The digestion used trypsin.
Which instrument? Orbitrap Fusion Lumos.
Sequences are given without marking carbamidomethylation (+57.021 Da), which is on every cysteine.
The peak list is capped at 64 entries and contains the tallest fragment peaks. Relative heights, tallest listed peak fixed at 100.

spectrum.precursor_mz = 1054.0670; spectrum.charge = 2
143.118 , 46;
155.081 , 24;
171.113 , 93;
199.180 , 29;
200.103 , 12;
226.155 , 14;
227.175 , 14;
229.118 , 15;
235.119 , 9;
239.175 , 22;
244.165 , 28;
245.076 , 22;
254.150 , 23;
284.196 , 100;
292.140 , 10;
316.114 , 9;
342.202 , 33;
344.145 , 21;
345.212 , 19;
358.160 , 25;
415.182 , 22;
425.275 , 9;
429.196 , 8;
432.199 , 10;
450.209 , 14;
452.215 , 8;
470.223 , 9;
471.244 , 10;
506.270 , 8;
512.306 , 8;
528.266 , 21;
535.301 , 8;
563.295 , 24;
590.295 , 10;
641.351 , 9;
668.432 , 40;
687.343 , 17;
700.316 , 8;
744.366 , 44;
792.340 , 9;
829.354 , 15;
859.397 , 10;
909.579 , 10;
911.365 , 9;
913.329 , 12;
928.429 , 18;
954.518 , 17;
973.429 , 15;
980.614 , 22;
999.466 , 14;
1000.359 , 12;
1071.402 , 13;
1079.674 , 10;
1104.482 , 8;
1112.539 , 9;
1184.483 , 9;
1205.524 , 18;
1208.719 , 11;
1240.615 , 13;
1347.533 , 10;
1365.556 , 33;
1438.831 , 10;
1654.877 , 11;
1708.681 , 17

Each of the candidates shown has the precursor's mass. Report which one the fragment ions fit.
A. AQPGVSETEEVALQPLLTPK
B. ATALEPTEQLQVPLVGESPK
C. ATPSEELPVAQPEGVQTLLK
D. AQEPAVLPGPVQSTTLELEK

Answer: A (AQPGVSETEEVALQPLLTPK). A count of matched b and y ions gives 10 for A, 1 for B, 0 for C and 2 for D.

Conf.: very strong
Explained peaks:
ion	m/z
b2	200.10
y2-H2O	226.16
y2	244.17
y3	345.21
y6	668.43
y8	909.58
y18++	954.52
y9	980.61
y10	1079.67
y11	1208.72
y15	1654.88